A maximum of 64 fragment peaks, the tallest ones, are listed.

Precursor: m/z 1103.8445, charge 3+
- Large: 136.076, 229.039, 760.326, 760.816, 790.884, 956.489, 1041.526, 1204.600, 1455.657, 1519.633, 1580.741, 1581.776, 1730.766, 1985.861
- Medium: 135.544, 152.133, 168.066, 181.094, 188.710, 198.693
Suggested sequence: KLLNQEEGEYYNVPIPEGDEEGNM[Oxidation]ELRQ (0.60)
Peak identities: {"imm. Y": 136.08, "y13++": 760.33, "b13++": 790.88, "b9": 1041.53, "b10": 1204.60, "y13": 1519.63, "b13": 1580.74}

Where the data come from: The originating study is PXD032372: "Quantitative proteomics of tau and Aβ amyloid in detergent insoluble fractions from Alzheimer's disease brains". Sample origin: Homo sapiens. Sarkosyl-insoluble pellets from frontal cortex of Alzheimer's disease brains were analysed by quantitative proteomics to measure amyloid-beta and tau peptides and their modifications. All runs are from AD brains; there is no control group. Recorded for this sample: material: frontal cortex; clinical group: Alzheimer's disease. Peptides were produced with Lys-N as the protease. How were the spectra acquired? On Orbitrap Eclipse, using HCD.